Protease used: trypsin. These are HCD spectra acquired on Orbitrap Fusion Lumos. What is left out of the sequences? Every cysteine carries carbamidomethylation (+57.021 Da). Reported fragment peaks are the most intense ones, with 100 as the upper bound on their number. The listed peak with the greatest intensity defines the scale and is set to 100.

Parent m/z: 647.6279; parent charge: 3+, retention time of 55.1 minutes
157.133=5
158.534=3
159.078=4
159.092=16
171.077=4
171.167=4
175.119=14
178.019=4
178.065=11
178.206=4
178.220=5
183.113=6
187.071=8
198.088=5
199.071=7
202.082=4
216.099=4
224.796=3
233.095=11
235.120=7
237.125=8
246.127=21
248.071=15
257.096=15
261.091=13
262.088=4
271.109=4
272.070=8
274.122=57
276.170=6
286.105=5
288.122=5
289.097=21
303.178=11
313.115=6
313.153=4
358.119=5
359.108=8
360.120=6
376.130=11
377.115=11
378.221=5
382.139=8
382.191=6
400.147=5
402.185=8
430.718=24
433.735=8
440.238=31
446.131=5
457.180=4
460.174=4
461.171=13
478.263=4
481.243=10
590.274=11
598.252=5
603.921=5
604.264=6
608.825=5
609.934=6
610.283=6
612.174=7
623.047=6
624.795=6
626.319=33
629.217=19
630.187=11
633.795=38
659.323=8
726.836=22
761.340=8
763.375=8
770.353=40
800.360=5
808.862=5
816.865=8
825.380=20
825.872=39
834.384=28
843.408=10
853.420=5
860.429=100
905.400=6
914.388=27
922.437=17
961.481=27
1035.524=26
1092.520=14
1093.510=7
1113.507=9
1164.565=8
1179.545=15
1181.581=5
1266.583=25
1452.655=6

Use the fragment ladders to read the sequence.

Precursor m/z 647.6279 at 3+ works out to 1939.862 Da neutral mass.

Stepping through the y ions from the C-terminus, beginning from water plus a proton (19.018):
y1 175.119: +156.101 = R
y2 303.178: +128.059 = Q
y3 440.238: +137.060 = H
y4 626.319: +186.081 = W
y5 763.375: +137.056 = H
y6 860.429: +97.054 = P
y7 961.481: +101.052 = T
y8 1092.520: +131.039 = M
y9 1179.545: +87.025 = S
y10 1266.583: +87.038 = S
y11 1452.655: +186.072 = W
Last y ion to MH+: 488.21 = an unassigned stretch

The b-ion series, read from the N-terminus, with a start of 1.007 (one proton):
b2 274.122: +273.115 = possibly C(+57.02) + L/I, or S + W (order not shown)
b3 402.185: +128.063 = Q

Given the precursor mass, the b ion at 402.185 and the y ion at 1452.655 break bonds that are 87.04 apart: S

So far the sequence reads (273.115 Da)QSWSSMTPHWHQR, with masses in place of the unread parts.

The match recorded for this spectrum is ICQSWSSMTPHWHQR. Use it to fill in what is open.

273.115 = IC(cam) (calculated 273.115)
Whole peptide: calculated 1939.857 Da, measured 1939.862.

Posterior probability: 99%
Identified fragments: 175.119 = y1, 303.178 = y2, 440.238 = y3, 626.319 = y4, 763.375 = y5, 382.191 = y5++, 860.429 = y6, 430.718 = y6++, 961.481 = y7, 481.243 = y7++, 1092.520 = y8, 1179.545 = y9, 590.274 = y9++, 1266.583 = y10, 633.795 = y10++, 1452.655 = y11, 726.836 = y11++, 770.353 = y12++, 834.384 = y13++, 914.388 = y14++, 609.934 = y14+++, 274.122 = b2, 402.185 = b3, 843.408 = y6-NH3, 624.795 = y10-H2O++, 761.340 = y12-H2O++, 825.380 = y13-H2O++, 825.872 = y13-NH3++, 905.400 = y14-H2O++, 246.127 = a2, 198.088 = internal-QS-H2O, 216.099 = internal-QS, 233.095 = internal-MT, 235.120 = internal-PH, 289.097 = internal-CQ, 358.119 = internal-CQS-H2O, 376.130 = internal-CQS, 159.092 = W immonium